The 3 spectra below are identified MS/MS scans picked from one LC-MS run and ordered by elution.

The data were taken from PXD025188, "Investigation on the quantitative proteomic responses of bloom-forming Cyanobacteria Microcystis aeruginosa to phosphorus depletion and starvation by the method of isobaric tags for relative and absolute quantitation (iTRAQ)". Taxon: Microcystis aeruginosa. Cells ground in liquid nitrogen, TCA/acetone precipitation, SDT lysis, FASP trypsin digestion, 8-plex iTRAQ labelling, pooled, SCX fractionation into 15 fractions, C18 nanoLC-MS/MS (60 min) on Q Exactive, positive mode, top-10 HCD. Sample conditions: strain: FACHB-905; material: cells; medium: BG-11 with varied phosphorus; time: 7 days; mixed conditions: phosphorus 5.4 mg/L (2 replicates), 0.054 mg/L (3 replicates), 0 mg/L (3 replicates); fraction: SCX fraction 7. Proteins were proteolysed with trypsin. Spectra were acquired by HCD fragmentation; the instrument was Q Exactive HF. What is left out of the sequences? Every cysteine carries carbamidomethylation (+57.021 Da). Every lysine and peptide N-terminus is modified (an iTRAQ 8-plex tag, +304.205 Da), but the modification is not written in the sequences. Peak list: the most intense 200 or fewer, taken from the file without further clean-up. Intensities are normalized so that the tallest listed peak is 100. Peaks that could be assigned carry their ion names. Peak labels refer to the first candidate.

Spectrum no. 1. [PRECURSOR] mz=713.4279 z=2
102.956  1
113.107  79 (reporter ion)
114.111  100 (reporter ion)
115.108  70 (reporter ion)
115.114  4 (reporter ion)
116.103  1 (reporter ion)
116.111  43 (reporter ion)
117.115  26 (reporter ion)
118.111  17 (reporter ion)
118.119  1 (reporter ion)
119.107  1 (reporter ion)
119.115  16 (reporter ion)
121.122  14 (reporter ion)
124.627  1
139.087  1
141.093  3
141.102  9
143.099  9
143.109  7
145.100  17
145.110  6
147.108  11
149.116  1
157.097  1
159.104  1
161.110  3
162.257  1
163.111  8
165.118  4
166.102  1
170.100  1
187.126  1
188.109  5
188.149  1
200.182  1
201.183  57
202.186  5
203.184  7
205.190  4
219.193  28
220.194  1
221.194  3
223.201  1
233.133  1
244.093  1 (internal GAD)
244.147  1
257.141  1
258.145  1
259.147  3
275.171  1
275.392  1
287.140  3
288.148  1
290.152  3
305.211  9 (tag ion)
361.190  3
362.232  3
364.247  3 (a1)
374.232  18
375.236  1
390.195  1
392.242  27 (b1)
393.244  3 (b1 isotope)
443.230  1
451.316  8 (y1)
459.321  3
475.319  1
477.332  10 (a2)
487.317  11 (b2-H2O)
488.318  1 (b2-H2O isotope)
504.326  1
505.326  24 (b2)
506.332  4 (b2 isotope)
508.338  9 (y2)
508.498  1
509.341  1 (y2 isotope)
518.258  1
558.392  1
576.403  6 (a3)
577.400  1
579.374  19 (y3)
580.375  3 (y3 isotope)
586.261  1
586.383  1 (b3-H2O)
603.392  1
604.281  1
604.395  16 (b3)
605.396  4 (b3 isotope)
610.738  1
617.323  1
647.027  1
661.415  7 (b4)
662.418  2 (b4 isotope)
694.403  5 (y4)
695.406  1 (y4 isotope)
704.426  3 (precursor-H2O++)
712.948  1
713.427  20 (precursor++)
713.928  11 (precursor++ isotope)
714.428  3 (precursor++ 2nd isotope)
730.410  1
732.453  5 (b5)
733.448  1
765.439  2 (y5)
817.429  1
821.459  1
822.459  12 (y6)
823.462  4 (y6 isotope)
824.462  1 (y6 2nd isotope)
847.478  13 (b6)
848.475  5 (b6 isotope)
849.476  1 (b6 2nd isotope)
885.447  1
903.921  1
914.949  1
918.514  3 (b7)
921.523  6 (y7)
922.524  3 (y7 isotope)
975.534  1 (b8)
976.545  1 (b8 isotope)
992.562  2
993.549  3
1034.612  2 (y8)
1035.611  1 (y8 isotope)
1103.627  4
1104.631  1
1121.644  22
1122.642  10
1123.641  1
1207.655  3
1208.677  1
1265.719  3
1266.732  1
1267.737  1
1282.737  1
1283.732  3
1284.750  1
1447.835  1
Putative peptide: SLVGADAGK
Chance of being right: 99%
Calculated monoisotopic mass: 1424.8449 Da
Precursor error: -2.5 ppm
Intensity explained: 67%
Measured neutral mass: 1424.841 Da
Cleavage: one end was not made by the enzyme

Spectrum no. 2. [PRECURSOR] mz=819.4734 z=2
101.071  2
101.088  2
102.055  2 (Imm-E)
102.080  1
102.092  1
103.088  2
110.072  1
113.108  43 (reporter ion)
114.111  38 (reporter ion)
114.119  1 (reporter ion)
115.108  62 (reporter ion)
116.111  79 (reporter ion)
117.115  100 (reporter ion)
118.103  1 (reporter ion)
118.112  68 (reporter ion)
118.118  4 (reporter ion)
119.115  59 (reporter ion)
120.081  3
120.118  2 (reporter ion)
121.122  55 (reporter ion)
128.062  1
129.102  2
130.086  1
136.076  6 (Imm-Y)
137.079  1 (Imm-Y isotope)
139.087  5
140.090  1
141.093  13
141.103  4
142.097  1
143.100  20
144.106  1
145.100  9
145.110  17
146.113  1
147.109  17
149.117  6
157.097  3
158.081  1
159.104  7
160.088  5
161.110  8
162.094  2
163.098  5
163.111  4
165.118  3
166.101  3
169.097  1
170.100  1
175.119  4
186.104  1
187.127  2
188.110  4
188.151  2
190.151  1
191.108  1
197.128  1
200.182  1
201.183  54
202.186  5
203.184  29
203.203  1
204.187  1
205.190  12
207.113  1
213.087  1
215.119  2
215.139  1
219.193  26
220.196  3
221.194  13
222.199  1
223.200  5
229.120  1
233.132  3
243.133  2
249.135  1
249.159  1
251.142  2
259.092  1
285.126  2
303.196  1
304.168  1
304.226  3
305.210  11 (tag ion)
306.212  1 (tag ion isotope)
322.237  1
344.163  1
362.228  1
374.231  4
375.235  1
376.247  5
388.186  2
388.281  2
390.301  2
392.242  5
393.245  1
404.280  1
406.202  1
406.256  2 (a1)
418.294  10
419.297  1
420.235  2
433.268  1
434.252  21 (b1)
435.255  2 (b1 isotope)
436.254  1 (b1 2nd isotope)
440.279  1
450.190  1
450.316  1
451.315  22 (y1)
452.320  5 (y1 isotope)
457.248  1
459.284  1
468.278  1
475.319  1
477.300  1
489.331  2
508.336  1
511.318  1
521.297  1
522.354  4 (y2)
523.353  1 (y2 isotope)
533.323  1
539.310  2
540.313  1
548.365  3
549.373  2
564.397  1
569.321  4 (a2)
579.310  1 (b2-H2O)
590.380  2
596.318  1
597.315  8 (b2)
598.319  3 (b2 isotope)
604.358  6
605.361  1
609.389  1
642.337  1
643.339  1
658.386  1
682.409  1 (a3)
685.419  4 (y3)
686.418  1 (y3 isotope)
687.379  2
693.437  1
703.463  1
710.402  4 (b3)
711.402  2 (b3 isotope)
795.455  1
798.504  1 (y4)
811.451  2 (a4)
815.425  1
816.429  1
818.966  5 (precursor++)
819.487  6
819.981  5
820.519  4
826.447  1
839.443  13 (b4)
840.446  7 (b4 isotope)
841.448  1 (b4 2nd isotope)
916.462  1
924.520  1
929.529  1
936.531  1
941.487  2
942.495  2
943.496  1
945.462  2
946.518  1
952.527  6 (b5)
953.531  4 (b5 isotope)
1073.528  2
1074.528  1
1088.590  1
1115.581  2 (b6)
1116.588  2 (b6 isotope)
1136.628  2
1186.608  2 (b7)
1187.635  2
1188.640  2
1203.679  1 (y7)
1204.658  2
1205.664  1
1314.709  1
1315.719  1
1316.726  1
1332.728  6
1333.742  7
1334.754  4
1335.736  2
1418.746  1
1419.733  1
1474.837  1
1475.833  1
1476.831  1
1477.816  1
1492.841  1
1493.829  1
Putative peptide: EYLEIYAK isolated at M+1
Chance of being right: 99%
Calculated monoisotopic mass: 1635.9333 Da
Intensity explained: 58%
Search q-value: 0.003
Measured neutral mass: 1636.932 Da (M+1 peak)

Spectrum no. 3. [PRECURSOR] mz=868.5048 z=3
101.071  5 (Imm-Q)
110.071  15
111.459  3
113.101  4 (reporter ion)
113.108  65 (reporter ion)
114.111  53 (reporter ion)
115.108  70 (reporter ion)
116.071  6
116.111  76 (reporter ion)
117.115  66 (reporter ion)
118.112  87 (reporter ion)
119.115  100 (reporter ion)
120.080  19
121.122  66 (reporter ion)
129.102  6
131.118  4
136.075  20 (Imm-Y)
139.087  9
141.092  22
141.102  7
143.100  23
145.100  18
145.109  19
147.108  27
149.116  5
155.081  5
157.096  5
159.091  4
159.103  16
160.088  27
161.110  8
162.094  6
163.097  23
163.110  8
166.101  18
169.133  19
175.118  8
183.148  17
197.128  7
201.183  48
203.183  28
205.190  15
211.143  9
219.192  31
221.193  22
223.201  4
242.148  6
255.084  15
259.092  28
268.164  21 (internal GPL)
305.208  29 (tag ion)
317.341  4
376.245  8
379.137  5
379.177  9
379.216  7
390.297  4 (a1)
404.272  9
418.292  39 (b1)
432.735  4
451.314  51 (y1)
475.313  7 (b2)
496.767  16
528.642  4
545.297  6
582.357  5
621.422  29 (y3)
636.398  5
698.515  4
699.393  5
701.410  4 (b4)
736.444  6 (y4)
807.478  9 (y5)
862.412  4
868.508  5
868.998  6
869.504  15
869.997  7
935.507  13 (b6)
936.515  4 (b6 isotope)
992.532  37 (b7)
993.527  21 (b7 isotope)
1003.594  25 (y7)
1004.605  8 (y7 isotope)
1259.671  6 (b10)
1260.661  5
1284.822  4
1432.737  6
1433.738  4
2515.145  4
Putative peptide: IGPEYAGPLGVLQPVADGLK isolated at M+1
Chance of being right: 98%
Calculated monoisotopic mass: 2601.4991 Da
Intensity explained: 57%
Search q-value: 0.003
Measured neutral mass: 2602.493 Da (M+1 peak)